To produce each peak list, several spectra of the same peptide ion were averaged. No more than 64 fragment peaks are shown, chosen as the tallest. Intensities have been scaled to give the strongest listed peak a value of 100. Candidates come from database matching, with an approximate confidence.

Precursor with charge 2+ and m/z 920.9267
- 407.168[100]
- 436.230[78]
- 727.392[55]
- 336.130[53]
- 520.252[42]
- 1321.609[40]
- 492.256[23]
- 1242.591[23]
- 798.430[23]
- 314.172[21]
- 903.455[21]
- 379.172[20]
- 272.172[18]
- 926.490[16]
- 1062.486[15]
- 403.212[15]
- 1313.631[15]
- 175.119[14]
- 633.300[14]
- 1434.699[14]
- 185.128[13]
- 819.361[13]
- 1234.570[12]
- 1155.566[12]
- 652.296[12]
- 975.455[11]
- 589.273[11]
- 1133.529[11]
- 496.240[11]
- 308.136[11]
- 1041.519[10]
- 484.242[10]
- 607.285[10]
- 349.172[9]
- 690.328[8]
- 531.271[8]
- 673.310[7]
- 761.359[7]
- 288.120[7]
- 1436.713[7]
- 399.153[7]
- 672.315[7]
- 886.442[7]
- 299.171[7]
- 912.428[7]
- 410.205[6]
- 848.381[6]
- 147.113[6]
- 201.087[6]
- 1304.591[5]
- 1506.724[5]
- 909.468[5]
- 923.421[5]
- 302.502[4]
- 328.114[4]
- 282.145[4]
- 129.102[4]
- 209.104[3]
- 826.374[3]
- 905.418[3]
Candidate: Q[Gln->pyro-Glu]SHAISTASGVGEHFSDK
Confidence: confident, 99%
Alternative assignments: none
Mods: cyclisation to pyroglutamate on Q1 | Share of listed intensity explained: 53% | Cleavages seen: 13 of 17 | Residues whose order the peaks leave open: Q1-H3, G12-E13, S16-D17
Assigned peaks: 129.102 y1-H2O; 147.113 y1; 185.128 internal-AI; 209.104 internal-HA; 308.136 a3; 336.130 b3; 349.172 y3; 379.172 a4; 407.168 b4; 492.256 a5; 496.240 y4; 520.252 b5; 589.273 b6-H2O; 607.285 b6; 633.300 y5; 652.296 y13-H2O²⁺; 673.310 b14²⁺; 690.328 b7-H2O; 761.359 b8-H2O; 819.361 y7; 905.418 b10-H2O; 923.421 b10; 975.455 y9; 1062.486 y10; 1133.529 y11; 1234.570 y12; 1321.609 y13; 1434.699 y14

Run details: The sample analysed here came from Escherichia coli. Frag. method: HCD.